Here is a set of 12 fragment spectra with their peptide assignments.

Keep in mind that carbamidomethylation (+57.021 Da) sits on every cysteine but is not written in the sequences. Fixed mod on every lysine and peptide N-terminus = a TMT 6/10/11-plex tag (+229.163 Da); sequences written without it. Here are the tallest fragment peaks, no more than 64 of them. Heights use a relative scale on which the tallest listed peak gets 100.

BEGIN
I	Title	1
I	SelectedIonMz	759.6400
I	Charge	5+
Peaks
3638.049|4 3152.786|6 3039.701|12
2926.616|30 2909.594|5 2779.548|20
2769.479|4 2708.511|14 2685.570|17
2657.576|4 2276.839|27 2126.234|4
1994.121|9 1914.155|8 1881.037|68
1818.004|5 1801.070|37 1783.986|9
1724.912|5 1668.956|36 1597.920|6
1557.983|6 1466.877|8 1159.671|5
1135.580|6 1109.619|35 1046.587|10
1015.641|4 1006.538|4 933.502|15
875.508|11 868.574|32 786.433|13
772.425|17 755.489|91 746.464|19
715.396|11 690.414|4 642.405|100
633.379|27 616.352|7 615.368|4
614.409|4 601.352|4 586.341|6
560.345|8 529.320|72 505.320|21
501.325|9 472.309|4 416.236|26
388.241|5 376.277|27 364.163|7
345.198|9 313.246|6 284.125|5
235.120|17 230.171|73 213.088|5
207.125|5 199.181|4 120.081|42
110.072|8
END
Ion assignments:
642.405  b4
755.489  b5
230.171  tag ion
529.320  b3
1881.037  y12
120.081  F immonium
1801.070  b12
1668.956  y10
1109.619  y7
868.574  b6
2926.616  y19
633.379  y3
376.277  y1
416.236  b2
505.320  y2
2779.548  y18
746.464  y4
2685.570  b18
772.425  int(PDAMK)
235.120  int(PH)
2708.511  y17
3039.701  y20
715.396  int(NKQD)
875.508  y5
501.325  a3
1994.121  y13
1783.986  y11
345.198  b1
1466.877  y8
110.072  H immonium
1914.155  b13
560.345  int(AMK)
616.352  y3-NH3
364.163  int(PHE)
1557.983  b10
1597.920  y9
3152.786  y21
207.125  int(PH-CO)
213.088  int(PD)
284.125  int(PDA)
2909.594  y19-NH3
388.241  a2
2657.576  a18
615.368  y3-H2O
2126.234  b15
690.414  int(FANK)
601.352  int(KQD)
1015.641  b7
472.309  int(NK)
614.409  a4
Best hit: DAIILIFANKQDLPDAMKPHEIQEK
Confidence: 0.99
Not ruled out: none found
Matched intensity: 90%
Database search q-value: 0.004

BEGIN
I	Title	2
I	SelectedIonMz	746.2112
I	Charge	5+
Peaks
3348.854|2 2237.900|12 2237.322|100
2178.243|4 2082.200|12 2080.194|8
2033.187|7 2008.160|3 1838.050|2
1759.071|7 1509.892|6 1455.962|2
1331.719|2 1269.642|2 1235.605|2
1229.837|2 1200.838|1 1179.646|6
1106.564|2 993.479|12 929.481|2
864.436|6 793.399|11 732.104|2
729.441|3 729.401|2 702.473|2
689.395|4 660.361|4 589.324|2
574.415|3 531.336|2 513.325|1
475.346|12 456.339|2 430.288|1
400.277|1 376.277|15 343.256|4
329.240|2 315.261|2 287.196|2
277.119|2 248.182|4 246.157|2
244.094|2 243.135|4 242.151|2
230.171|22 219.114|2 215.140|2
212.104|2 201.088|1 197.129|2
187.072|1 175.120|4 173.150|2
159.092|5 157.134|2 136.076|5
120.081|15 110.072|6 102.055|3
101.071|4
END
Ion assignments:
230.171  tag ion
376.277  y1
120.081  F immonium
475.346  y2
993.479  b7
793.399  b5
2033.187  y14
864.436  b6
660.361  b4-H2O
101.071  Q immonium
102.055  E immonium
574.415  y3
1106.564  b8
531.336  b3
929.481  b7-CH4SO
702.473  y4
329.240  b1
1235.605  b9
729.401  b5-CH4SO
513.325  b3-H2O
430.288  b2
Best hit: VTTM[Oxidation]DAELEFAIQPNTTGKQLFDQVVK
Confidence: 0.99
Not ruled out: none found
Matched intensity: 35%
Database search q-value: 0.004

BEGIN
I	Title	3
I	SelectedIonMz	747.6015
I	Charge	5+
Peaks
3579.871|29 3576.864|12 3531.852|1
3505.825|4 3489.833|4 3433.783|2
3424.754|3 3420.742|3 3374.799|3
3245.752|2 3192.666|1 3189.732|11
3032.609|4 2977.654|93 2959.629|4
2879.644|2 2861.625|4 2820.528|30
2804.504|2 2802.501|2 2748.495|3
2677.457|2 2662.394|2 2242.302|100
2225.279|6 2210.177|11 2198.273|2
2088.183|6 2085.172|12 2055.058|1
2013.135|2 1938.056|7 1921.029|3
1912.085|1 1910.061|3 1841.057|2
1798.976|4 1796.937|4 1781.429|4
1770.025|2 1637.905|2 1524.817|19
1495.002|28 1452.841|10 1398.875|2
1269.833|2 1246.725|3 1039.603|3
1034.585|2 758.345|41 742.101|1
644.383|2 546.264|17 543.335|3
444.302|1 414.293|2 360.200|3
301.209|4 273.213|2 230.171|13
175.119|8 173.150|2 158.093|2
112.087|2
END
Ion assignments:
758.345  y7
1524.817  b9
546.264  y5
230.171  tag ion
2210.177  y18
175.119  y1
1938.056  b13
2959.629  b20-NH3
1796.937  y14
301.209  b1
2861.625  b19
360.200  y3
1246.725  b7
3374.799  b24
543.335  b3
1921.029  b13-NH3
1910.061  a13
644.383  b4
414.293  b2
1637.905  b10
158.093  y1-NH3
112.087  R-NH3 immonium
3433.783  y26
3245.752  b23
273.213  a1
Best hit: ALETMNKYDLSGRPLNIKEDPDGENAR
Confidence: 0.99
Not ruled out: none found
Matched intensity: 29%
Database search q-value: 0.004

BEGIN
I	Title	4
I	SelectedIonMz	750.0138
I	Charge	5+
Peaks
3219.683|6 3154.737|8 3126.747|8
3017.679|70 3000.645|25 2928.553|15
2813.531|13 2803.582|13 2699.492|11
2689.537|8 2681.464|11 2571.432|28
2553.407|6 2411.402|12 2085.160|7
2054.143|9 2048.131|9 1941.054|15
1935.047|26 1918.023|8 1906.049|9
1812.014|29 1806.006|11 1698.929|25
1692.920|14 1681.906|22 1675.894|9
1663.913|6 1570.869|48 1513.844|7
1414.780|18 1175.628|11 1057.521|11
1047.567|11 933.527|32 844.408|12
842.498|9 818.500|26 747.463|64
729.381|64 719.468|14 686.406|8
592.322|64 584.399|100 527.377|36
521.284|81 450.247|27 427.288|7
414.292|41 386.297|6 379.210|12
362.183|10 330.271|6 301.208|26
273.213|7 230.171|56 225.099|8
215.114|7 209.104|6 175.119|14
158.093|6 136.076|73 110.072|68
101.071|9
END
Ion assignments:
584.399  b4
521.284  y5
136.076  Y immonium
3017.679  b22
110.072  H immonium
729.381  y7
592.322  y6
747.463  b5
230.171  tag ion
1570.869  y14
414.292  b2
527.377  b3
933.527  b7
1812.014  y16
2571.432  y20
450.247  y4
1935.047  b13
301.208  b1
818.500  b6
3000.645  b22-NH3
1698.929  y15
1681.906  y15-NH3
1414.780  y12
2928.553  y23
1941.054  y17
1692.920  b11
175.119  y1
719.468  a5
2803.582  b20
2813.531  y22
2411.402  y19
844.408  y8
379.210  y3
2681.464  y21-H2O
1047.567  b8
1057.521  y11
1806.006  b12
2699.492  y21
1175.628  b9
362.183  y3-NH3
2054.143  y18
2048.131  b14
1675.894  b11-NH3
101.071  Q immonium
3154.737  b23
2689.537  b18
3126.747  a23
1918.023  b13-NH3
215.114  y2-NH3
1513.844  y13
273.213  a1
209.104  int(HA)
158.093  y1-NH3
386.297  a2
3219.683  y26
2553.407  y20-H2O
Best hit: ALLGYADNQCKLELQGVKGGVDHAAAFGR
Confidence: 0.99
Not ruled out: none found
Matched intensity: 96%
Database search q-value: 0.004

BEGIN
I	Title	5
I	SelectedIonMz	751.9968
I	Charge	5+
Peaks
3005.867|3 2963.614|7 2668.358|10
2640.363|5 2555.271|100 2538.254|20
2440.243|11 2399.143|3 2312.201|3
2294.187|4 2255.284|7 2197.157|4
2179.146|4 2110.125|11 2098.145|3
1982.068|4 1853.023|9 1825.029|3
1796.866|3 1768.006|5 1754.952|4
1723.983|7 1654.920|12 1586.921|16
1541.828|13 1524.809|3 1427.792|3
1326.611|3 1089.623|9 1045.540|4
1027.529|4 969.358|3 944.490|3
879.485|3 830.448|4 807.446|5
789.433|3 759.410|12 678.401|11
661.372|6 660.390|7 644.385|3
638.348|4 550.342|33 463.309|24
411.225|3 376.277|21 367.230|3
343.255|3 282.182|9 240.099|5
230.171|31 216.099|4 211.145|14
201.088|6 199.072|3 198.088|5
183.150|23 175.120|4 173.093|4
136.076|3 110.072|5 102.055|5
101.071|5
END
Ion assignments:
2555.271  b19
550.342  y3
230.171  tag ion
463.309  y2
183.150  int(IP-CO)
376.277  y1
2538.254  b19-NH3
1586.921  b11
211.145  int(IP)
759.410  b5
2110.125  b15
2440.243  b18
678.401  y4
2668.358  b20
282.182  int(PIA)
1853.023  b13
660.390  y4-H2O
1723.983  b12
661.372  y4-NH3
201.088  int(AE)
110.072  H immonium
102.055  E immonium
807.446  y5
2640.363  a20
198.088  int(NT-H2O)
101.071  Q immonium
1982.068  b14
1027.529  b8-H2O
173.093  int(TA)
2294.187  b17-NH3
830.448  b6
216.099  int(NT)
2179.146  b16-H2O
2197.157  b16
1045.540  b8
411.225  int(PIAE)
343.255  b1
644.385  b4
944.490  b7
1825.029  a13
789.433  y5-H2O
Best hit: LSDVDANTAIKHEEQSNEDIPIAEQSSK
Confidence: 0.99
Not ruled out: none found
Matched intensity: 81%
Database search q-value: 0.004

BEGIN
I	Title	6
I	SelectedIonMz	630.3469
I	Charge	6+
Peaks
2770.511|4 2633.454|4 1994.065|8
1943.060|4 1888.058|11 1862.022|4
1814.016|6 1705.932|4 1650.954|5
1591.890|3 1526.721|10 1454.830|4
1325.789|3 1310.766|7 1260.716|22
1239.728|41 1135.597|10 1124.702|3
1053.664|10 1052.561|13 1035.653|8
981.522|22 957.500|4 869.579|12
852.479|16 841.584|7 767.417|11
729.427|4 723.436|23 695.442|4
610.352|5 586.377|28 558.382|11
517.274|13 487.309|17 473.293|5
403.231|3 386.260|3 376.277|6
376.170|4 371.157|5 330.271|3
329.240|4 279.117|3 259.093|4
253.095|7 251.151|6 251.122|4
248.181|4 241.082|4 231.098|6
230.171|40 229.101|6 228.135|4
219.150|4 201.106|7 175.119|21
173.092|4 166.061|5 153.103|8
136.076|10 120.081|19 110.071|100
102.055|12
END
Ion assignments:
110.071  H immonium
1239.728  b10
230.171  tag ion
120.081  F immonium
869.579  b6
102.055  E immonium
558.382  y3-H2O
136.076  Y immonium
1053.664  b8
1035.653  b8-H2O
1310.766  b11
841.584  a6
376.277  y1
371.157  int(PSAD)
1705.932  y10
1454.830  y8
376.170  int(PMF)
1862.022  y12
1591.890  y9
1124.702  b9
1325.789  y7
Best hit: RVIISAPSADAPMFVMGVNHEKYDNSLK
Confidence: 0.90
Not ruled out: none found
Matched intensity: 47%
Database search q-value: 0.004

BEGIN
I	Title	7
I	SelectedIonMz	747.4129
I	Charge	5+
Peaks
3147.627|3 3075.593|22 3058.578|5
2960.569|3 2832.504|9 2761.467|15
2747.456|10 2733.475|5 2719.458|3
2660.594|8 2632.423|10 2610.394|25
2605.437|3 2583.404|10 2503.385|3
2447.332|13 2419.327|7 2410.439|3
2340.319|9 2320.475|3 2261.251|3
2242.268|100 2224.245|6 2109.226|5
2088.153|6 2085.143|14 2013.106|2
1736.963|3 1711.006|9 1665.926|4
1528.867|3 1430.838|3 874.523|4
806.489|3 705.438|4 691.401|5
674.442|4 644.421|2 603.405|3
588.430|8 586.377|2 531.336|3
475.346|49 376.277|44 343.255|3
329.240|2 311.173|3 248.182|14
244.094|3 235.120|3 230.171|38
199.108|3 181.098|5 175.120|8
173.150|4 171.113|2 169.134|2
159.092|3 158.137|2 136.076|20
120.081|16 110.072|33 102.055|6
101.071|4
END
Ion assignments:
475.346  y2
376.277  y1
230.171  tag ion
136.076  Y immonium
588.430  y3
102.055  E immonium
2109.226  b12
101.071  Q immonium
343.255  b1
531.336  b3
644.421  b4
Best hit: LTSLNEEYTKNKTEYEEAQDAIVK
Confidence: 0.90
Not ruled out: none found
Matched intensity: 29%
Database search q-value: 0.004

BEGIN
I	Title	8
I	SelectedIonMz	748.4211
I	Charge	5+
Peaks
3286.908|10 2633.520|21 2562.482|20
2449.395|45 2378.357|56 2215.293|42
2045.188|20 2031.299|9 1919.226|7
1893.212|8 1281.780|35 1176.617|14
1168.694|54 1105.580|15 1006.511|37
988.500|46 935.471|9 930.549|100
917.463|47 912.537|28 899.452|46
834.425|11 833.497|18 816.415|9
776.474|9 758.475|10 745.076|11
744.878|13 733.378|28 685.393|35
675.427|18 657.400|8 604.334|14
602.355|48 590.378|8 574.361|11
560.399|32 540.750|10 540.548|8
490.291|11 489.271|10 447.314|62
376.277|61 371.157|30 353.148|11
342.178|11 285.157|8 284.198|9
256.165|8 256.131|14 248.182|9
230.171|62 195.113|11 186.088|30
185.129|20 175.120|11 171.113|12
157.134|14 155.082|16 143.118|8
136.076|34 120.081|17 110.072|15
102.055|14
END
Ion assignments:
230.171  tag ion
2378.357  y16
1168.694  y8
917.463  b6-H2O
988.500  b7-H2O
2449.395  y17
2215.293  y15
1006.511  b7
1281.780  y9
136.076  Y immonium
733.378  b4
2633.520  y19
2562.482  y18
2045.188  y13
1105.580  b8
102.055  E immonium
1176.617  b9
604.334  b3
834.425  b5
175.120  y1
490.291  b2
758.475  y4
935.471  b6
816.415  b5-H2O
284.198  int(VAL)
256.165  int(ALA)
Best hit: LM[Oxidation]NETTAVALAYGIYKQDLPALEEKPR
Confidence: 0.99
Not ruled out: none found
Matched intensity: 46%
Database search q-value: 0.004

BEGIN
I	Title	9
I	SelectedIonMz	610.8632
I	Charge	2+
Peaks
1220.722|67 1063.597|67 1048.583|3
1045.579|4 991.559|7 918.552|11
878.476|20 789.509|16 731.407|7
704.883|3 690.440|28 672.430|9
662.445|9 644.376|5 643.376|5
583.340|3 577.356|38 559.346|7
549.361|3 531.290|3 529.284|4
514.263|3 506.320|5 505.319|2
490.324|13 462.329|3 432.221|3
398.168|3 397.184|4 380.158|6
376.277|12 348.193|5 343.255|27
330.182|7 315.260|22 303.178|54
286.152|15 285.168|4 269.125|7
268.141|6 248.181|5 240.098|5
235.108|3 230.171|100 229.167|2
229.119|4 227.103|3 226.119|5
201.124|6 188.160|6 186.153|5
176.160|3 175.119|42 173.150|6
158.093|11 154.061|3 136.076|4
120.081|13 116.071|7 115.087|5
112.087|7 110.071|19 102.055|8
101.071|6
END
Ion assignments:
230.171  tag ion
1220.722  prec
303.178  y2
175.119  y1
577.356  b3
690.440  b4
343.255  b1
315.260  a1
878.476  y7
789.509  b5
286.152  y2-NH3
120.081  F immonium
490.324  b2
158.093  y1-NH3
918.552  b6
672.430  b4-H2O
662.445  a4
102.055  E immonium
731.407  y6
112.087  R-NH3 immonium
559.346  b3-H2O
330.182  int(FSI-H2O)
101.071  Q immonium
201.124  int(SI)
348.193  int(FSI)
644.376  y5
229.119  int(VE)
285.168  y2-H2O
531.290  y4
432.221  y3
235.108  int(FS)
462.329  a2
549.361  a3
514.263  y4-NH3
Best hit: IFSIVEQR
Confidence: 0.99
Not ruled out: none found
Matched intensity: 73%
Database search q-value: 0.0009

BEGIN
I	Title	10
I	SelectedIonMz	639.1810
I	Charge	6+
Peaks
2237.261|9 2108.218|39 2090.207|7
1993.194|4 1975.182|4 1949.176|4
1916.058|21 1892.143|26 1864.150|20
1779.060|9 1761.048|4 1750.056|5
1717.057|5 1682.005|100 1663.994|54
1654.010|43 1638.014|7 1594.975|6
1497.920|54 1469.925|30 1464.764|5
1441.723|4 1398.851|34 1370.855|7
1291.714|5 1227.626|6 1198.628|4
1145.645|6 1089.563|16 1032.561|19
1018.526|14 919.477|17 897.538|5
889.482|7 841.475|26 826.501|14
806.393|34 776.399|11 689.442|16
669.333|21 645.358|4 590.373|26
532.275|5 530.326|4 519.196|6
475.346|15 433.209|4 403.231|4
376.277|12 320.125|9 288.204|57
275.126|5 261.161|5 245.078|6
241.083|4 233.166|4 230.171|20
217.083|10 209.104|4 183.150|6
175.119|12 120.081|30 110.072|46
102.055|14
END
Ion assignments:
1682.005  b12
288.204  y2
1663.994  b12-H2O
1497.920  b10
110.072  H immonium
1654.010  a12
2108.218  b16
1398.851  b9
806.393  y6
120.081  F immonium
1469.925  a10
841.475  b6
1892.143  b14
669.333  y5
1864.150  a14
230.171  tag ion
1032.561  y8
919.477  y7
102.055  E immonium
175.119  y1
217.083  int(TD)
2237.261  b17
320.125  int(GDF)
1779.060  b13
1370.855  a9
2090.207  b16-H2O
245.078  int(DE)
1145.645  y9
1594.975  b11
519.196  int(HHED)
1464.764  y12
275.126  int(HH)
532.275  y4
261.161  int(FI)
1993.194  b15
530.326  b3
1761.048  b13-H2O
1975.182  b15-H2O
233.166  int(FI-CO)
403.231  y3
433.209  int(GDFI)
Best hit: SGRPVDLSKVPSPLTDEEGDFILIHHEDLR
Confidence: 0.99
Not ruled out: none found
Matched intensity: 79%
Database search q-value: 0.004

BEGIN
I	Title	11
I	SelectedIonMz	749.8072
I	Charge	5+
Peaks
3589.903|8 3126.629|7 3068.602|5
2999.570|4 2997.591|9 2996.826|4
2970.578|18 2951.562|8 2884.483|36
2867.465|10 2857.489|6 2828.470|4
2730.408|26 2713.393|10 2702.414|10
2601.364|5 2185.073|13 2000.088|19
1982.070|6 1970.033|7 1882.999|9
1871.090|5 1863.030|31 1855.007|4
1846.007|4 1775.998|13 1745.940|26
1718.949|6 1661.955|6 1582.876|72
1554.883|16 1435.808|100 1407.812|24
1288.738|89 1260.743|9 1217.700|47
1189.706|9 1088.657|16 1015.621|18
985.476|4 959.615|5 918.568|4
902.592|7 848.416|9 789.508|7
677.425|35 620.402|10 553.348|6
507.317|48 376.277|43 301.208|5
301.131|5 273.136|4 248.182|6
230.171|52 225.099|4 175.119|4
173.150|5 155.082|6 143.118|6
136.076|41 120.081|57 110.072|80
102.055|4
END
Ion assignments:
1435.808  b9
1288.738  b8
110.072  H immonium
1582.876  b10
120.081  F immonium
230.171  tag ion
507.317  y2
1217.700  b7
376.277  y1
136.076  Y immonium
2884.483  b19
677.425  y4
1863.030  y13
1745.940  b11
2730.408  b17
1407.812  a9
2000.088  y14
1015.621  y8
1554.883  a10
1088.657  b6
1775.998  y12
2702.414  a17
620.402  y3
2867.465  b19-NH3
2713.393  b17-NH3
2997.591  b20
1260.743  a8
1189.706  a7
1882.999  b12
1970.033  b13
902.592  b4
789.508  b3
1661.955  y11
1982.070  y14-H2O
155.082  int(PG)
301.131  int(YH)
3068.602  b21
2601.364  b16
959.615  b5
301.208  b1
225.099  int(HS)
102.055  E immonium
918.568  y7
1855.007  a12
1846.007  y13-NH3
273.136  int(YH-CO)
Best hit: AMKLGEEAFFYHSNCKEPGIAGLMK
Confidence: 0.99
Not ruled out: none found
Matched intensity: 90%
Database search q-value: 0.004

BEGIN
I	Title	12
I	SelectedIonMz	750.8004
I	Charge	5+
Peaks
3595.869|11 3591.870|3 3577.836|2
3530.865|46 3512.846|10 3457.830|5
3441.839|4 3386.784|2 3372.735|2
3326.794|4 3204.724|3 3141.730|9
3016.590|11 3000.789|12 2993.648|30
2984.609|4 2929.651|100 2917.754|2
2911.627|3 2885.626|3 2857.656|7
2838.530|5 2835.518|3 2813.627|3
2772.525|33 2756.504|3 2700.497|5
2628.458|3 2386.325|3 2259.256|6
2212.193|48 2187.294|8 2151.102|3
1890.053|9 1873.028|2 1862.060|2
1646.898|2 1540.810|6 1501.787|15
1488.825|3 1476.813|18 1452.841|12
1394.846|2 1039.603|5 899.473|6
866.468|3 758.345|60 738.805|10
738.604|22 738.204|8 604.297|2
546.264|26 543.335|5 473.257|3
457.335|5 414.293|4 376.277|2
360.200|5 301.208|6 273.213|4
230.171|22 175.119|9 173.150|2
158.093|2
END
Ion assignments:
758.345  y7
546.264  y5
230.171  tag ion
1476.813  b9-CH4SO
1890.053  b13-CH4SO
175.119  y1
301.208  b1
899.473  b12^2+
1540.810  b9
543.335  b3
360.200  y3
414.293  b2
273.213  a1
3326.794  b24-CH4SO
2813.627  b19-CH4SO
3204.724  b22
158.093  y1-NH3
Best hit: ALETM[Oxidation]NKYDLSGRPLNIKEDPDGENAR
Confidence: 0.90
Not ruled out: none found
Matched intensity: 28%
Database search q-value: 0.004

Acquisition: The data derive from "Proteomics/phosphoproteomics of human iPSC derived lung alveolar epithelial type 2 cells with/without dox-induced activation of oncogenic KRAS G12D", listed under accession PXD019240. The origin of the sample is Homo sapiens. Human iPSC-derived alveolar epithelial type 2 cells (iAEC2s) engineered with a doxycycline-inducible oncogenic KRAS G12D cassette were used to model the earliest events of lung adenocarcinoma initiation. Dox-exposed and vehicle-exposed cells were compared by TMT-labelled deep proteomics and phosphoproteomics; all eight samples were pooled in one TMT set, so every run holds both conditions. The proteins had been digested by trypsin. The spectra were recorded on Q Exactive HF-X. Fragments with a clear isotope pattern were recalculated as singly charged ions.